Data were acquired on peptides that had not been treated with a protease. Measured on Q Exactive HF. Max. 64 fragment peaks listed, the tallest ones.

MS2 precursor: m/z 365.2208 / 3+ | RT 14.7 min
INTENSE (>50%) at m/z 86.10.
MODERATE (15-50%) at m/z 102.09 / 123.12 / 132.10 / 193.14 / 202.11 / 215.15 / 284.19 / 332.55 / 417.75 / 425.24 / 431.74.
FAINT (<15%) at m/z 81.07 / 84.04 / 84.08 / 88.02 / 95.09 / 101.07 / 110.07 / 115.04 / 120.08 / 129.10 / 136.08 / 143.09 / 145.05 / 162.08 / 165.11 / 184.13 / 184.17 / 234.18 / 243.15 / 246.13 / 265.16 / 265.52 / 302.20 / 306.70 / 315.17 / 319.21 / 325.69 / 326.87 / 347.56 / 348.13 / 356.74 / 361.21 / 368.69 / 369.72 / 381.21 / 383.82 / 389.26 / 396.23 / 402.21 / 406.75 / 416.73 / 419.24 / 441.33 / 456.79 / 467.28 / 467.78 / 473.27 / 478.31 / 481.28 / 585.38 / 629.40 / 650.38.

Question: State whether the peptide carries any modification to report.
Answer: No.

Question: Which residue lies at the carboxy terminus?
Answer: Leucine or isoleucine [L/I].

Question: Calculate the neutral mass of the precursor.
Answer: Taking the proton mass 1.00728 off the m/z and then multiplying by 3 gives 1092.641 Da.

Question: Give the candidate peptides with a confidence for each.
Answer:
1. KRHDIAQLI [fairly high]

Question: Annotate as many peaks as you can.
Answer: {"y1": 132.10, "b5": 650.38, "b5^2+": 325.69, "b6^2+": 361.21, "b7^2+": 425.24, "y7-H2O^2+": 396.23, "b7-NH3^2+": 416.73, "b8-NH3^2+": 473.27, "Imm-Q-NH3": 84.04, "Imm-K-NH3": 84.08, "Imm-L/I": 86.10, "Imm-Q": 101.07, "Imm-H": 110.07}

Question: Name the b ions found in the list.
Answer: b5, b6 and b7.